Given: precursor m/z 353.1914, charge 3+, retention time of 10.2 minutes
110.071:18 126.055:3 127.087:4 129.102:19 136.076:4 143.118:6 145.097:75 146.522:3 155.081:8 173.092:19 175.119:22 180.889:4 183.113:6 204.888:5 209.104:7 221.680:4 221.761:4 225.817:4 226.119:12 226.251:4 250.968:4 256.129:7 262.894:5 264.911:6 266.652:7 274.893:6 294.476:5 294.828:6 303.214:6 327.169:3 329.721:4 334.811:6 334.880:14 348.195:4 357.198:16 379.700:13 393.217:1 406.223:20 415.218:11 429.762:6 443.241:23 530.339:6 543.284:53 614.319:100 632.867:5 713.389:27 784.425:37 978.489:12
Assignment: TATAVAHCKR
Confidence: firm
Other possibilities: -
Modified residues: none
Chemical formula: C43H76N16O13S
Calculated monoisotopic mass: 1056.5498 Da
Error: +2.4 ppm
Share of listed intensity explained: 69%
Cleavages seen: 8 of 9
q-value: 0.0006
Protein: Small ribosomal subunit protein uS9 (RPS16, P62249)
Protein positions: 18-27
Observed mass: 1056.552 Da
Stretches of unproven order: T1-A2
Fragment assignments:
110.071,Imm-H
145.097,a2
155.081,b2-H2O
173.092,b2
175.119,y1
209.104,int AH
256.129,b3-H2O
303.214,y2
327.169,b4-H2O
357.198,y6(2+)
406.223,y3
443.241,y8(2+)
543.284,y4
614.319,y5
713.389,y6
784.425,y7

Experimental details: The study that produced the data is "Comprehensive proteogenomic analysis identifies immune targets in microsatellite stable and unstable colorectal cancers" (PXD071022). Sample from Homo sapiens. Sample conditions: material: primary tumor tissue (colon); clinical group: colorectal adenocarcinoma; extract: HLA class I peptides (W6/32 immunoprecipitation). No protease step here; the peptides were measured undigested. The instrument in this experiment was Orbitrap Ascend.